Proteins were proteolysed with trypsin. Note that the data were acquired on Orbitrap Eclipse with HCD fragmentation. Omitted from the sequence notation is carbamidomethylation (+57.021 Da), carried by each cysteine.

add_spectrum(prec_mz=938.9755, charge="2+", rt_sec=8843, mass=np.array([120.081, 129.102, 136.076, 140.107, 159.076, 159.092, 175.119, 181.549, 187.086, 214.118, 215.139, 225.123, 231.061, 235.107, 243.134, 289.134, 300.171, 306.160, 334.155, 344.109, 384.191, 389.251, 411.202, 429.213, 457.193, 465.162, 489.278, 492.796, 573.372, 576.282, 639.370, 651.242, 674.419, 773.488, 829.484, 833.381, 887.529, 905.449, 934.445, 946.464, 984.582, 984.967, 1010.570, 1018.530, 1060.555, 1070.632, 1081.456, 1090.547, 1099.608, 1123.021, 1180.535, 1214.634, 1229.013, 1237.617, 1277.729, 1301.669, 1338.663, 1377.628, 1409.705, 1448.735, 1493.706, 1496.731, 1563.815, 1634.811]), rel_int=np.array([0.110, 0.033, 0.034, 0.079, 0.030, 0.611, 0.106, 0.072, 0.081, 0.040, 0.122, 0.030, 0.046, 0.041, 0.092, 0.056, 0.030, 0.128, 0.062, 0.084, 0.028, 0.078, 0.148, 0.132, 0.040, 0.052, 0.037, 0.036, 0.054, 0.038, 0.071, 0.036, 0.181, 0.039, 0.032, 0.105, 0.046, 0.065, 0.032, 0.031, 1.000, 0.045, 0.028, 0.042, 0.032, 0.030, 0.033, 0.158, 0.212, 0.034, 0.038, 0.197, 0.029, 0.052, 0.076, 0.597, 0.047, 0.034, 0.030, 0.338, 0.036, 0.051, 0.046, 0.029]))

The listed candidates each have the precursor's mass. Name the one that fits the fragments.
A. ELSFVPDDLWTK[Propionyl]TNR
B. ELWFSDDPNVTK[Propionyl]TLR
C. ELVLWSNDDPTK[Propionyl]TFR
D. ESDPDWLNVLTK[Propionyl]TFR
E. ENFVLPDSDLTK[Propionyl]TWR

Chosen: B (ELWFSDDPNVTK[Propionyl]TLR). Matched b and y fragment ions: 4 for A, 16 for B, 3 for C, 1 for D and 1 for E.

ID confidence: good
Assigned peaks: [(984.582, "y8"), (159.092, "imm W"), (1301.669, "y11"), (1448.735, "y12"), (1099.608, "y9"), (1214.634, "y10"), (674.419, "y5"), (411.202, "b3-H2O"), (429.213, "b3"), (306.160, "int. WF-CO"), (215.139, "a2"), (120.081, "imm F"), (175.119, "y1"), (243.134, "b2"), (389.251, "y3"), (334.155, "int. WF"), (573.372, "y4"), (465.162, "int. FSDD"), (887.529, "y7"), (231.061, "int. DD"), (235.107, "int. FS"), (214.118, "int. NV"), (773.488, "y6"), (576.282, "b4"), (492.796, "y8^2+"), (225.123, "b2-H2O"), (300.171, "int. LW"), (1634.811, "y13")]